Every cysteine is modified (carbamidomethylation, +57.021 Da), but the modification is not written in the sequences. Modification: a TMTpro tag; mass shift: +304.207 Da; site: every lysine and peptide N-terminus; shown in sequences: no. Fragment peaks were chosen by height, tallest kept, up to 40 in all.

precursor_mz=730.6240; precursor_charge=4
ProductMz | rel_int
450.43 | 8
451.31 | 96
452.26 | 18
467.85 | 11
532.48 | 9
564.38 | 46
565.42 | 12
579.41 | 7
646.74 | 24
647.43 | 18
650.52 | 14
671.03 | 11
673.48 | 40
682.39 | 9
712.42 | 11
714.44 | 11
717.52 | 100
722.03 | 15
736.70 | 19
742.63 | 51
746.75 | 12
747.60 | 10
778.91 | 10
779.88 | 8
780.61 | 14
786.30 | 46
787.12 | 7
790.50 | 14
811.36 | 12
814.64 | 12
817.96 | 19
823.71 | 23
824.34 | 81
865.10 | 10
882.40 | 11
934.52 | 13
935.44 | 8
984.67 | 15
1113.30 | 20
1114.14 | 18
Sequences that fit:
* ATEASAVEQTAESCEVQEMLK 90%
PTMs: only the fixed ones | Calculated mass: 2918.4498 Da | Explained intensity: 52% | Bonds covered: 9 of 20 | Protein: Cytospin-B (SPECC1, Q5M775) | Protein's organism: Homo sapiens
Annotated peaks: [(451.31, "y1+"), (824.34, "y4+"), (564.38, "y2+"), (673.48, "b11-H2O++"), (646.74, "b10++"), (1113.30, "b18++ or y17-H2O++"), (452.26, "y1+ iso1"), (984.67, "b16++ or y14-H2O++"), (790.50, "b13++"), (934.52, "b7+"), (746.75, "b12++"), (565.42, "y2+ iso1"), (814.64, "y11++"), (714.44, "y9++"), (671.03, "y8++"), (778.91, "y10++"), (865.10, "y12++"), (682.39, "b11++"), (935.44, "b7+ iso1")]

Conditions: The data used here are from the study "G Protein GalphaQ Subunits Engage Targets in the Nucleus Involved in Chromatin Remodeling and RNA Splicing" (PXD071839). The sample under study is from Homo sapiens. Conditions of this sample: strain: HEK293A; material: cells; extract: streptavidin pulldown of biotinylated proteins; multiplexed conditions: Galphaq(Q209L)-TurboID, Galphaq(wild type)-TurboID, TurboID-CaaX control. Proteins were proteolysed with trypsin. Acquisition details: instrument Orbitrap Fusion, fragmentation CID. Expect fragment mass errors of up to 0.5 m/z.